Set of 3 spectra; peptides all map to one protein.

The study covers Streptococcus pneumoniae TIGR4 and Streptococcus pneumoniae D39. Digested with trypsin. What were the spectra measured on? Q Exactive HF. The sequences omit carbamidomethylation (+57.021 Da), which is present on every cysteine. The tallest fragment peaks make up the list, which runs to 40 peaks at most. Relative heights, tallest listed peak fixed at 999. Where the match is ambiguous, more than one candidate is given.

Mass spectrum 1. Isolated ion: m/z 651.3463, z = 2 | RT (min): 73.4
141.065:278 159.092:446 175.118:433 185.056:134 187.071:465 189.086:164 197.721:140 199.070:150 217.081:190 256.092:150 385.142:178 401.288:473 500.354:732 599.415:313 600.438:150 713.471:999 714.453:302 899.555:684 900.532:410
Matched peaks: y1 +R 175.118, y3 +LL 401.288, y4 +V 500.354, y5 +V 599.415, y6 +N 713.471, y7 +W 899.555, b2 +AD 187.071, b3-H2O 256.092, b4-H2O 385.142, int SE-CO 189.086, int SE-H2O 199.070, int SE 217.081, imm W 159.092
Interpretation: ADSEWNVVLLR
Confidence in the match: 0.99

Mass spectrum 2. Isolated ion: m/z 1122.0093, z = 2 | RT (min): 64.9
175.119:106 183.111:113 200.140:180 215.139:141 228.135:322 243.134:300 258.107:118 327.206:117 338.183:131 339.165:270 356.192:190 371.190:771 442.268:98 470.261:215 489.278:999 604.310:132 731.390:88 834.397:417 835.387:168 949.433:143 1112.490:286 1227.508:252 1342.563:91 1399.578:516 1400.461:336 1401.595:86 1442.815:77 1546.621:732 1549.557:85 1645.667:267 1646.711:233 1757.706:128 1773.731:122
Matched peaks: y1 +R 175.119, y5 489.278, y6 +D 604.310, y8 +TE 834.397, y9 +D 949.433, y10 +Y 1112.490, y11 +D 1227.508, y12 +D 1342.563, y13 +G 1399.578, y14 +F 1546.621, y15 +V 1645.667, y16 +Q 1773.731, b2 +LE 243.134, b3 +Q 371.190, b4 +V 470.261, a2 215.139, a4 442.268, int QV-CO 200.140, int QV 228.135, int EQ 258.107, int VQV 327.206, int QVQ 356.192
Interpretation: LEQVQVFGDDYDTEDGTGVR
Confidence in the match: 0.99

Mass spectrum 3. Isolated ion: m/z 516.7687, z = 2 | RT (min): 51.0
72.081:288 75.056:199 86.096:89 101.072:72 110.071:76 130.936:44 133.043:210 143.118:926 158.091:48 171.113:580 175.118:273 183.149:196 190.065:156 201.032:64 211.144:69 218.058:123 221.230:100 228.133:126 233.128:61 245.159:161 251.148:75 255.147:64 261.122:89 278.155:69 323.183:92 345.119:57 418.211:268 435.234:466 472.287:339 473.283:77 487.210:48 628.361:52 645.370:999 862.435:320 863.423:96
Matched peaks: y1 +R 175.118, y3 +PY 435.234, y5 +PI 645.370, y7 +GC 862.435, b2 +AV 171.113, b3 +G 228.133, y1-NH3 158.091, y3-NH3 418.211, a2 143.118, int PI-CO 183.149, int GC-CO 190.065, int PI 211.144, int GC 218.058, int PY-CO 233.128, int PY 261.122, imm V 72.081, imm L/I 86.096, imm C(cam) 133.043
Interpretation: AVGCPIPYR
Confidence in the match: 0.99

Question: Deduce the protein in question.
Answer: UDP-glucose 4-epimerase (galE-1, A0A0H2ZN75, Streptococcus pneumoniae).

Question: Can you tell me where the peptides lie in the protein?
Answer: ADSEWNVVLLR (167-177), LEQVQVFGDDYDTEDGTGVR (213-232), AVGCPIPYR (280-288).

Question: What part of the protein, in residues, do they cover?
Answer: Sequence coverage: 40/339 residues, 12%.